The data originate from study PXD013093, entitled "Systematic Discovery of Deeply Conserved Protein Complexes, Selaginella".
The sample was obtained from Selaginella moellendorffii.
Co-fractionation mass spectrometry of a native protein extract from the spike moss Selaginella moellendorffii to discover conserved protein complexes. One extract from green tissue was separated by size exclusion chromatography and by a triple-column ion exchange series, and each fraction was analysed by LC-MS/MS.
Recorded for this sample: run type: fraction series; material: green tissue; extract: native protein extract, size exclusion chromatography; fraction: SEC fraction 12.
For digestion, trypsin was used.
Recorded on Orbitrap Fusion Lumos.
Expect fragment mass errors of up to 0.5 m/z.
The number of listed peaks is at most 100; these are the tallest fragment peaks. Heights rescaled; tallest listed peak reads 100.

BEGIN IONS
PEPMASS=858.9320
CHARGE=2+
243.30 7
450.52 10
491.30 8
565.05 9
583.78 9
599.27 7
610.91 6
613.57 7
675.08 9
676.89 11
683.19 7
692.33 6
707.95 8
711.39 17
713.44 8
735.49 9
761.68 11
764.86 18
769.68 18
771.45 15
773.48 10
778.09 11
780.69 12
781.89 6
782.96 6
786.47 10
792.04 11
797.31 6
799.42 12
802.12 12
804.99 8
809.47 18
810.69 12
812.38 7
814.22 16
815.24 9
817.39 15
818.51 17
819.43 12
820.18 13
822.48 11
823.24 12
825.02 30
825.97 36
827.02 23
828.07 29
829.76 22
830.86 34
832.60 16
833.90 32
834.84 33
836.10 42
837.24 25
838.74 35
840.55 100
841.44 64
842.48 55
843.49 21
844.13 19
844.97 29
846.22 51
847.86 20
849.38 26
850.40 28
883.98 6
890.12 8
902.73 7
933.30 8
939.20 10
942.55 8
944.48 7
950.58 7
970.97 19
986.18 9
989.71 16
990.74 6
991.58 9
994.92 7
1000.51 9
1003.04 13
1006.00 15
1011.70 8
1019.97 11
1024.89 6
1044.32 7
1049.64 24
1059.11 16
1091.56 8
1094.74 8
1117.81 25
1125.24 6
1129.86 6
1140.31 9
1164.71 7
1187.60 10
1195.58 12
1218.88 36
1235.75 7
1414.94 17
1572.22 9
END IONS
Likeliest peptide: IANSLTQSENEQVQR [good]
Modified residues: none; Formula: C69H117N23O28; Calculated mass: 1715.8438 Da; Precursor error: +3.3 ppm; Cleavages seen: 4 of 14; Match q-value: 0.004; Neutral mass: 1715.849 Da; Order not fixed by the main ion series: I1-L5, T6-Q7, S8-E9, N10-E11, Q12-R15
Fragment assignments: 773.48 is y_6, 989.71 is y_8, 1218.88 is y_10, 944.48 is b_9, 1187.60 is b_11, 711.39 is b_7-NH3, 797.31 is b_8-H2O, 990.74 is y_8 13C